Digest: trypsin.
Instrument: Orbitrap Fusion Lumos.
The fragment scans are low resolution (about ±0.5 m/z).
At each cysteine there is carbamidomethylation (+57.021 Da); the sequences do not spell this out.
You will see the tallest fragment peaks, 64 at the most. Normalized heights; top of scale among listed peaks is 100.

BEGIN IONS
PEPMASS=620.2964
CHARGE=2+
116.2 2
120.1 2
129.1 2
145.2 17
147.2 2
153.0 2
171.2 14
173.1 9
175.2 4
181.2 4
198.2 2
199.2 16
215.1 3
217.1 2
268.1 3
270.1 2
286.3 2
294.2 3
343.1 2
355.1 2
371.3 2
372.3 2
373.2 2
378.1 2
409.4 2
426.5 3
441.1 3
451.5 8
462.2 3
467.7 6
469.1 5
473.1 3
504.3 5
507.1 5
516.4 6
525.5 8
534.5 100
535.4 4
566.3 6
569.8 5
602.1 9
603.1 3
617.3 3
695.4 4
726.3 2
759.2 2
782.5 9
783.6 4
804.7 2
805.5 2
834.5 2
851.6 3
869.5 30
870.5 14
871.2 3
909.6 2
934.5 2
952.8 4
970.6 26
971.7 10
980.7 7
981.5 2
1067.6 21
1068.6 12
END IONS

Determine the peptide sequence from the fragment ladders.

The neutral mass of the precursor (m/z 620.2964, 2+) is 1238.578 Da.

y fragments, read from the C-terminus, starting with one water and one proton (19.018):
y1 175.2: +156.2 = R
y3 451.5: +276.3 = a gap that could be E + F, or E + M(+15.99), or L/I + Y
y4 566.3: +114.8 = D
y5 695.4: +129.1 = E
y6 782.5: +87.1 = S
y7 869.5: +87.0 = S
y8 970.6: +101.1 = T
y9 1067.6: +97.0 = P
Going from the last y ion to the whole peptide (MH+): 172.0 = a gap that could be A + T, or D + G

Take a proton (1.007) as the start and read the b series from the N-terminus:
b2 173.1: +172.1 = a gap that could be A + T, or D + G
b4 371.3: +198.2 = a gap that could be P + T, or V + V

Result: <gap 172.1>PTSSED<gap 276.3>R, incomplete where a mass is shown.

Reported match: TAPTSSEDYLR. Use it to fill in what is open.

172.1: TA, 172.085 by calculation
276.3: YL, 276.147 by calculation
The whole peptide comes to 1238.578 Da, against 1238.578 measured.

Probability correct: 0.99
Peak assignments: 145.2 a(2)+ | 173.1 b(2)+ | 175.2 y(1)+ | 371.3 b(4)+ | 451.5 y(3)+ | 525.5 y(9)-H2O++ | 534.5 y(9)++ | 566.3 y(4)+ | 695.4 y(5)+ | 782.5 y(6)+ | 783.6 y(6)+ 13C | 851.6 y(7)-H2O+ | 869.5 y(7)+ | 870.5 y(7)+ 13C | 934.5 b(9)-H2O+ | 970.6 y(8)+ | 971.7 y(8)+ 13C | 1067.6 y(9)+ | 1068.6 y(9)+ 13C